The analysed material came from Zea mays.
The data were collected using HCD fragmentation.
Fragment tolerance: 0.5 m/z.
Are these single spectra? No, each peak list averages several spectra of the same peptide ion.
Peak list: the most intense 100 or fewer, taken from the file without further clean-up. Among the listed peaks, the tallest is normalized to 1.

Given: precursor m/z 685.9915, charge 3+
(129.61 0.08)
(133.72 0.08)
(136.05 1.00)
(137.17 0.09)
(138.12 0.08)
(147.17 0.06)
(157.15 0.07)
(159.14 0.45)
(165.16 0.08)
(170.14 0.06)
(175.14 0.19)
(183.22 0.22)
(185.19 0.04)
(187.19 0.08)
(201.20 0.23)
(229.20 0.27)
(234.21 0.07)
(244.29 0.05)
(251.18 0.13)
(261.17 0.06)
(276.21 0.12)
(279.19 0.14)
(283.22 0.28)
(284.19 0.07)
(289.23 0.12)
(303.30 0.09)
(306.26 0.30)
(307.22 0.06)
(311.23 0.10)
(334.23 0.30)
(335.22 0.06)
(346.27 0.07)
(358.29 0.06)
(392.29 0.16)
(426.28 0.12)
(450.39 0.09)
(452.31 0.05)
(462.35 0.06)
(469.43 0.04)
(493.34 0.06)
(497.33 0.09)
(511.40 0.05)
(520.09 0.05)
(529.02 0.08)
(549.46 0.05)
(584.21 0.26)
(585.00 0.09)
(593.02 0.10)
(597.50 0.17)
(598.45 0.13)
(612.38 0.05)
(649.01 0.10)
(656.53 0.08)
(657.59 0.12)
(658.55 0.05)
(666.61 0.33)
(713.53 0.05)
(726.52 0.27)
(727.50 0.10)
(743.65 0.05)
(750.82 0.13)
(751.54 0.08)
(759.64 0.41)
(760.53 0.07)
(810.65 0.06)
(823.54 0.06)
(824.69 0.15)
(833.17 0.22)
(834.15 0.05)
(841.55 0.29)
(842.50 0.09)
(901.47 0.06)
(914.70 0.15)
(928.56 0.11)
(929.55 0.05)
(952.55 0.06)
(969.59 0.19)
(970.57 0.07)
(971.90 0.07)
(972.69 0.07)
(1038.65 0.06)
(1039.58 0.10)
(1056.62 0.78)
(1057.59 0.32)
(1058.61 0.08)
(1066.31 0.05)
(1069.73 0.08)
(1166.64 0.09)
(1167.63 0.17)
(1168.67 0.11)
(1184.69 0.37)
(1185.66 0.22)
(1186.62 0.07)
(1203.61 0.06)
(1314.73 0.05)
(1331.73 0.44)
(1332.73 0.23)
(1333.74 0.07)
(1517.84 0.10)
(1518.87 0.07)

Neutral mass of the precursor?
2054.953 Da [(m/z − 1.00728) × 3].

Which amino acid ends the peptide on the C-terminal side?
Lysine, K.

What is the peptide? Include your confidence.
LDYFWFQSQDEFFRK
Reliability: 0.99
Also possible: none in contention

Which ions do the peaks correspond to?
136.05: imm(Y), 1056.62: y(8), 159.14: imm(W), 1331.73: y(10), 759.64: y(11) 2+, 1184.69: y(9), 666.61: y(10) 2+, 1057.59: y(8) 13C, 841.55: y(6), 229.20: b(2), 726.52: y(5), 201.20: a(2), 1332.73: y(10) 13C, 833.17: y(12) 2+, 1185.66: y(9) 13C, 969.59: y(7), 1167.63: y(9)-NH3, 597.50: y(4), 392.29: b(3), 914.70: y(13) 2+, 1168.67: y(9)-NH3 13C, 1517.84: y(11), 593.02: y(9) 2+, 1039.58: y(8)-NH3, 727.50: y(5) 13C, 1166.64: y(9)-H2O, 450.39: y(3), 303.30: y(2), 842.50: y(6) 13C, 529.02: y(8) 2+, 970.57: y(7) 13C, 1518.87: y(11) 13C, 147.17: y(1), 823.54: y(6)-H2O, 952.55: y(7)-NH3, 511.40: a(4), 1314.73: y(10)-NH3